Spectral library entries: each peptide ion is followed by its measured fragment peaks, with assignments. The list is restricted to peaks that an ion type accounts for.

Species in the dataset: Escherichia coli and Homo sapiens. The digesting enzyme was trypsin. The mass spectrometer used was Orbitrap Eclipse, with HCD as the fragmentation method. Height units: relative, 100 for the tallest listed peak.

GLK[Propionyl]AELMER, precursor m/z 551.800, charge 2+
932.487 34 "y7+"
748.366 100 "y6+"
677.329 42 "y5+"
659.320 3 "y5-H2O+"
548.287 20 "y4+"
466.748 24 "y7++"
435.202 12 "y3+"
385.209 5 "K[Propionyl]AE internal"
355.234 32 "b3+"
338.208 4 "b3-NH3+"
337.224 3 "b3-H2O+"
304.162 6 "y2+"
298.213 5 "LK[Propionyl] internal"
256.166 8 "K[Propionyl]A internal"
228.171 9 "K[Propionyl]A-CO internal"
175.119 20 "y1+"
171.113 12 "b2+"
143.118 34 "a2+"
102.055 5 "imm(E)"
86.096 45 "imm(L/I)"
Confidence: 90%

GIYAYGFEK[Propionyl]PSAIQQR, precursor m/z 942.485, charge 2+
1550.795 8 "y13+"
1479.758 24 "y12+"
1316.695 63 "y11+"
1259.674 16 "y10+"
1112.605 27 "y9+"
1094.595 3 "y9-H2O+"
983.563 31 "y8+"
799.442 100 "y7+"
782.418 4 "y7-NH3+"
702.388 5 "y6+"
615.357 5 "y5+"
544.320 6 "y4+"
518.261 4 "GFEK[Propionyl] internal"
455.193 4 "YAYG internal"
431.236 14 "y3+"
405.213 19 "b4+"
377.218 7 "a4+"
370.208 8 "IQQ internal"
368.158 3 "YGF internal"
334.176 37 "b3+"
314.171 4 "EK[Propionyl] internal"
313.187 3 "AIQ internal"
303.176 5 "y2+"
296.161 3 "EK[Propionyl]-H2O internal"
292.129 5 "AYG internal"
242.150 5 "IQ internal"
235.107 7 "YA internal"
207.112 5 "YA-CO internal"
175.119 8 "y1+"
171.112 9 "b2+"
143.118 9 "a2+"
136.075 34 "imm(Y)"
120.080 4 "imm(F)"
Confidence: 90%

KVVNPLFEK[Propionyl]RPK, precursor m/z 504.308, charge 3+
1070.635 20 "y8+"
973.583 8 "y7+"
860.499 100 "y6+"
843.477 6 "y6-NH3+"
713.431 37 "y5+"
691.912 16 "y11++"
651.419 13 "b6+"
642.378 23 "y10++"
617.342 6 "FEK[Propionyl]R internal"
592.844 15 "y9++"
584.389 26 "y4+"
538.336 21 "b5+"
535.823 36 "y8++"
521.310 7 "b5-NH3+"
498.968 18 "p-NH3+++ isotope"
498.634 18 "p-NH3+++"
441.283 47 "b4+"
430.754 11 "y6++"
424.256 53 "b4-NH3+"
400.267 6 "y3+"
357.215 9 "y5++"
292.698 6 "y4++"
244.166 7 "y2+"
214.119 6 "VN internal"
211.144 8 "b2-NH3+"
147.113 15 "y1+"
130.086 6 "y1-NH3+"
129.102 44 "y1-H2O+"
120.081 21 "imm(F)"
Confidence: 90%